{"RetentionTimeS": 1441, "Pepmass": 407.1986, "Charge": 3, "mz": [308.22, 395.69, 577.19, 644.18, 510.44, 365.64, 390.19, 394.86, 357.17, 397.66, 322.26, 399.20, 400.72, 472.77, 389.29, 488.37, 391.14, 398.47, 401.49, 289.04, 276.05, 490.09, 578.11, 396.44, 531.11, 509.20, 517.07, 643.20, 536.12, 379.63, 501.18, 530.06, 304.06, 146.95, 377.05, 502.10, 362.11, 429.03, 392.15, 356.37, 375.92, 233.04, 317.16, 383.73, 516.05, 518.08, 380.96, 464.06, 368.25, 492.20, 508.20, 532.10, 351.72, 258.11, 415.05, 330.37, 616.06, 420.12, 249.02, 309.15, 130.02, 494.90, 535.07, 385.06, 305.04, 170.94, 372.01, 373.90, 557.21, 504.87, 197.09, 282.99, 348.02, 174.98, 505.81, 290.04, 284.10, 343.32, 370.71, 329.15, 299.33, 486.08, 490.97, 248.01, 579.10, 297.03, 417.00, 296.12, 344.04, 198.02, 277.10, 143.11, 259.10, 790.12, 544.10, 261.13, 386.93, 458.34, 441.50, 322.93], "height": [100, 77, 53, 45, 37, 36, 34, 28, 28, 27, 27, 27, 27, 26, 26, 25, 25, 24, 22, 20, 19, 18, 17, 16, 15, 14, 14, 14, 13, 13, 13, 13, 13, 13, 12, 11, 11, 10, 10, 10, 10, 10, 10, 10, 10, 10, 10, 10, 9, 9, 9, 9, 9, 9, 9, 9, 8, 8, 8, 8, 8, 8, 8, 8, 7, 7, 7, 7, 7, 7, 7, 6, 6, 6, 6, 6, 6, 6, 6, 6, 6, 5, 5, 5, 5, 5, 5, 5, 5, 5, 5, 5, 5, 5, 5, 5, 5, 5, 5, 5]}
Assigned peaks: 146.95 is y1; 276.05 is y2; 490.09 is y4; 577.19 is y5; 289.04 is y5(2+); 488.37 is y8(2+); 530.06 is b4; 643.20 is b5; 322.26 is b5(2+); 365.64 is b6(2+); 415.05 is b7(2+); 472.77 is b8(2+); 490.97 is y4 isotope; 578.11 is y5 isotope
Possible identities: {"DEREISVDEK": "99%"}
Elemental formula: C49H82N14O22
Theoretical neutral mass: 1218.5728 Da
Mass error: +0.9 ppm
Share of listed intensity explained: 21%
Neutral mass: 1218.574 Da

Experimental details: Cleavage enzyme: trypsin. The spectra were recorded with CID fragmentation. Expect fragment mass errors of up to 0.5 m/z.